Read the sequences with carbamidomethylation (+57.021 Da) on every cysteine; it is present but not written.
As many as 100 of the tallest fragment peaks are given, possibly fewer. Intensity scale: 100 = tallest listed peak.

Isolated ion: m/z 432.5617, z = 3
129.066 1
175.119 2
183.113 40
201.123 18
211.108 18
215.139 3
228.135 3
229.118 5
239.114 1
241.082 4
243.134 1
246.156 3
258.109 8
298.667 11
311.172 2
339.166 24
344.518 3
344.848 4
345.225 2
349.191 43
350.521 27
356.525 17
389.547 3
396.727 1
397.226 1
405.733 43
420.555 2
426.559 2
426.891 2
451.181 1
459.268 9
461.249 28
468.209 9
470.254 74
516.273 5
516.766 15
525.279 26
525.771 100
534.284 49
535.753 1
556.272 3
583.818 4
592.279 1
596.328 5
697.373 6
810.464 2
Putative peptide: EVQEITHNVAR (almost certain, 99%)
PTMs: none; Theoretical neutral mass: 1294.6630 Da; Mass error: +0.2 ppm; Matched intensity: 66%; Bonds covered: 10 of 10; Observed mass: 1294.663 Da
Fragment matches: y(8)(2+) (470.25), y(9)(2+) (534.28), y(6)(2+) (349.19), y(7)(2+) (405.73), y(8)-H2O(2+) (461.25), y(9)-H2O(2+) (525.28), b(3)-H2O (339.17), a(2) (201.12), b(2)-H2O (211.11), y(9)(3+) (356.53), y(5)(2+) (298.67), b(4)-H2O (468.21), y(4) (459.27), QE internal (258.11), y(6) (697.37), y(5) (596.33), b(2) (229.12), y(10)(2+) (583.82), y(10)(3+) (389.55), VQ internal (228.14), y(2) (246.16), IT internal (215.14), y(3) (345.23), p-NH3(3+) (426.89), p-H2O(3+) (426.56), y(7) (810.46), y(1) (175.12), y(7)-H2O(2+) (396.73), TH internal (239.11), EI internal (243.13)

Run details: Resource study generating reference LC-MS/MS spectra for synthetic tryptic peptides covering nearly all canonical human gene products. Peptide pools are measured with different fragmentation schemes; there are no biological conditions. Conditions of this sample: run type: standard. Precursors were fragmented using HCD. Material: synthetic peptides.